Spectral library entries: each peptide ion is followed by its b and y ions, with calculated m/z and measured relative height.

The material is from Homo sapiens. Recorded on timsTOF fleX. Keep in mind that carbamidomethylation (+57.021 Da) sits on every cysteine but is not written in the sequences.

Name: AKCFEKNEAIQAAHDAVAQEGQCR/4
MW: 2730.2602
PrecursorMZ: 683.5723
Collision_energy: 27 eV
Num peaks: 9
520.230 851 y4
596.295 851 b10²⁺
649.272 965 y5
660.324 999 b11²⁺
706.820 976 y13²⁺
770.850 874 y14²⁺
848.368 386 y7
892.923 738 b16²⁺
942.457 772 b17²⁺

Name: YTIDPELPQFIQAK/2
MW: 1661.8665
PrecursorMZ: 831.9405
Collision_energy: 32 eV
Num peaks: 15
265.118 783 b2
346.208 331 y3
378.202 181 b3
459.293 377 y4
493.229 999 b4
606.361 336 y5
719.325 336 b6
831.472 477 y7
832.409 467 b7
944.556 256 y8
1073.599 221 y9
1170.652 236 y10
1204.589 141 b10
1285.679 70 y11
1398.763 105 y12

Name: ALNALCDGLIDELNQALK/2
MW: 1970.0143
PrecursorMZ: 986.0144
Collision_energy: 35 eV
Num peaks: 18
260.197 614 y2
331.234 699 y3
370.208 485 b4
459.293 671 y4
483.293 956 b5
573.336 599 y5
643.323 500 b6
686.420 757 y6
758.350 585 b7
815.372 728 b8
928.456 143 b9
930.489 500 y8
1041.540 314 b10
1043.573 771 y9
1213.679 342 y11
1328.706 999 y12
1398.693 328 b13
1488.736 685 y13

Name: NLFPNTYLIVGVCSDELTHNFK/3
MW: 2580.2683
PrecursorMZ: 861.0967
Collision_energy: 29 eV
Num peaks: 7
323.669 103 y5²⁺
375.203 517 b3
866.440 712 y15²⁺
947.972 287 y16²⁺
1104.044 999 y19²⁺
1177.578 700 y20²⁺
1406.637 103 y12

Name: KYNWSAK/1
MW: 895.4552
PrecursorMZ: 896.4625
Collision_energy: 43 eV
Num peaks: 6
491.261 710 y4
592.288 806 b4
605.304 999 y5
679.320 590 b5
750.357 349 b6
768.367 566 y6

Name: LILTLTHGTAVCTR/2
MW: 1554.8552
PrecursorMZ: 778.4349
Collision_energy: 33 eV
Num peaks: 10
441.307 817 b4
535.266 354 y4
655.439 398 b6
707.350 462 y6
764.372 774 y7
901.431 376 y8
950.567 730 b9
1002.479 999 y9
1115.563 107 y10
1329.694 505 y12

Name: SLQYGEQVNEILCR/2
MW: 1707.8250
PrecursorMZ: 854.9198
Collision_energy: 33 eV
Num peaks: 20
329.182 781 b3
335.150 277 y2
448.234 445 y3
492.245 613 b4
549.267 673 b5
561.318 791 y4
678.309 475 b6
804.403 564 y6
806.368 534 b7
903.472 999 y7
905.436 653 b8
1019.479 475 b9
1031.530 692 y8
1148.522 119 b10
1160.573 643 y9
1217.594 356 y10
1261.606 969 b11
1374.690 455 b12
1380.658 257 y11
1508.716 386 y12

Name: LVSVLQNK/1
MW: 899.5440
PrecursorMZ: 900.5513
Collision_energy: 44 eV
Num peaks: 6
389.214 675 y3
502.298 960 y4
601.367 714 y5
640.403 545 b6
688.399 999 y6
754.446 661 b7